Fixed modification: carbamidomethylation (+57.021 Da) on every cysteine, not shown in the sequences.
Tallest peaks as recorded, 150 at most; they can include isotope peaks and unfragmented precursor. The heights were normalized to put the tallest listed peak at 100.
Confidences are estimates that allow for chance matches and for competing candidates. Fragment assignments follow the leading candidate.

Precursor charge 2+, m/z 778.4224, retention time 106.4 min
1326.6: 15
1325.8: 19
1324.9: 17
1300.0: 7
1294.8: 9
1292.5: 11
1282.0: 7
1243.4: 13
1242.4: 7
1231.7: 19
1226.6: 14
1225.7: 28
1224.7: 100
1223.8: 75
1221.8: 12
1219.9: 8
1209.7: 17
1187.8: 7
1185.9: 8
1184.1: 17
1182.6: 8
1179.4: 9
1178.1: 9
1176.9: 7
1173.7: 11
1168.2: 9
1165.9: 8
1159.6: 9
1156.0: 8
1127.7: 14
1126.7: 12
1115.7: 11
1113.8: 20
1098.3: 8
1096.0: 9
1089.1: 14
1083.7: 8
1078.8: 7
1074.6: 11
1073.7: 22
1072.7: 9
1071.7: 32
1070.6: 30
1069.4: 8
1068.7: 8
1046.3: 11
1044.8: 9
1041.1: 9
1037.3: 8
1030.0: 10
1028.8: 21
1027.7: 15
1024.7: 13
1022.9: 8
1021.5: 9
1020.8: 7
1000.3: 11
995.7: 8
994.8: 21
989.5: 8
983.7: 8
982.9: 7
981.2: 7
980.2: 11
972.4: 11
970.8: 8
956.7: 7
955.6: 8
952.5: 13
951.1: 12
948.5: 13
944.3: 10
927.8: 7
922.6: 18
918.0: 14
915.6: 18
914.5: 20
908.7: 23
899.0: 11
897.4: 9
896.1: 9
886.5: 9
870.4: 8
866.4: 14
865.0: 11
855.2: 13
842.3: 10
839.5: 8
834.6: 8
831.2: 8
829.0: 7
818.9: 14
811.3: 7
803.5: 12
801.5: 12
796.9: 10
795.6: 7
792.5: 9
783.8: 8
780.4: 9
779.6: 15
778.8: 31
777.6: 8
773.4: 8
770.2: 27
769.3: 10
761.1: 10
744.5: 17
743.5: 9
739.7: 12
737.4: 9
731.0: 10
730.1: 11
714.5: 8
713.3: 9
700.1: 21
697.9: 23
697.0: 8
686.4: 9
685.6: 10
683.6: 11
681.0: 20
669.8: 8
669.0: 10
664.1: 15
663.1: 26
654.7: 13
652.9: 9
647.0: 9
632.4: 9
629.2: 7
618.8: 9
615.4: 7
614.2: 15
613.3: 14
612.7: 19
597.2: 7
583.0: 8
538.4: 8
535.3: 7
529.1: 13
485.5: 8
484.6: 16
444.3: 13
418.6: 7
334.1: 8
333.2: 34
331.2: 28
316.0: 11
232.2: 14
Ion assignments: 331.2 = y3 +PSK; 444.3 = y4 +L; 686.4 = y6 +EI; 801.5 = y7 +D; 914.5 = y8 +I; 1027.7 = y9 +I; 1126.7 = y10 +V; 1223.8 = y11 +P; 1324.9 = y12 +T; 663.1 = y12^2+; 232.2 = b2 +CA; 333.2 = b3 +T; 870.4 = b8
What it could be: {"CATPVIIDEILPSK": "near certain"}
Modified residues: only the fixed ones
Formula: C69H118N16O22S
Theoretical neutral mass: 1554.8327 Da
Mass error: -1.6 ppm
Matched intensity: 14%
Bonds covered: 9 of 13
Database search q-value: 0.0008
Protein's organism: Homo sapiens
Neutral mass: 1554.830 Da

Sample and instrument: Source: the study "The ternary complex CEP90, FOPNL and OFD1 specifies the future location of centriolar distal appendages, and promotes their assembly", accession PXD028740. Material from Homo sapiens was analysed. Sample details: strain: HEK293 Flp-In T-REx; material: centrosome-nucleus complexes; extract: streptavidin pull-down (BioID). The digestion used trypsin. Instrument: Orbitrap Fusion; fragmentation: CID. MS2 resolution: low (0.5 m/z tolerance).